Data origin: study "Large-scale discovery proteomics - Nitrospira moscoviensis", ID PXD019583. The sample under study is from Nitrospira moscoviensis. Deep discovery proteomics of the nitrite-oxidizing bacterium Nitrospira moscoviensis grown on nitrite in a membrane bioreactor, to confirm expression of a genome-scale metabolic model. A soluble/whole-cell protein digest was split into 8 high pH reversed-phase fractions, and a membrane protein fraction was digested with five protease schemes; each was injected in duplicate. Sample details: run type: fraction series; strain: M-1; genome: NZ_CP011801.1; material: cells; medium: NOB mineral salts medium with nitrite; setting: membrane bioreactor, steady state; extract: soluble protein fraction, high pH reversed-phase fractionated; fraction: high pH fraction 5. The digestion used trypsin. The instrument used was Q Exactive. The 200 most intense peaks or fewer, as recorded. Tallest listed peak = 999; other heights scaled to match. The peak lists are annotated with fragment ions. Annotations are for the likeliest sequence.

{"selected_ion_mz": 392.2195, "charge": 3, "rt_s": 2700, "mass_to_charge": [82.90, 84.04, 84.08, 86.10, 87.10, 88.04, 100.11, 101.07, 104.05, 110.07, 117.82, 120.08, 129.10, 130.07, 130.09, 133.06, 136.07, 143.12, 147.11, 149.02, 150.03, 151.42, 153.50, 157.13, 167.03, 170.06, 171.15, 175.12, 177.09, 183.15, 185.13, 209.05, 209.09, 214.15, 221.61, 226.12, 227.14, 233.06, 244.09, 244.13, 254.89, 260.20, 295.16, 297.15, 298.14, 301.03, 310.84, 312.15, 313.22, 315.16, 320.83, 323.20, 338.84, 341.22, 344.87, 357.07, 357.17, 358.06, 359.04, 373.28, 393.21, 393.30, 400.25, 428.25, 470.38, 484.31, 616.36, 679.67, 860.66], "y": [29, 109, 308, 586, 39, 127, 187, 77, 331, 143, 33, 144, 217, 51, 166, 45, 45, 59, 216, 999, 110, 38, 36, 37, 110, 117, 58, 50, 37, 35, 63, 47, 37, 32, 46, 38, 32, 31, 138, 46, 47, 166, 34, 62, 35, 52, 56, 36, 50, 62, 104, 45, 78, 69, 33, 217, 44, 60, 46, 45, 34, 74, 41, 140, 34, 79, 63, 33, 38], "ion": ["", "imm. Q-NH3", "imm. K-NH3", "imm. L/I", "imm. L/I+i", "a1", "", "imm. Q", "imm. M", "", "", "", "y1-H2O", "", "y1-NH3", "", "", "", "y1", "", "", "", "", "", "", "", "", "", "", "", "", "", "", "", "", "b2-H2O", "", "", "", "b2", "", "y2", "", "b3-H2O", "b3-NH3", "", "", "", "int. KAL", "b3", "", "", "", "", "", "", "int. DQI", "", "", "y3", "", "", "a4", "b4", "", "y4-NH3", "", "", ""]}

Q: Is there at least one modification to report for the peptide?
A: Negative.

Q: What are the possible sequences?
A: DKALMDQIIK
Conf.: almost certain
Other candidates: nothing close

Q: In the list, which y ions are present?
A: y1, y2 and y3.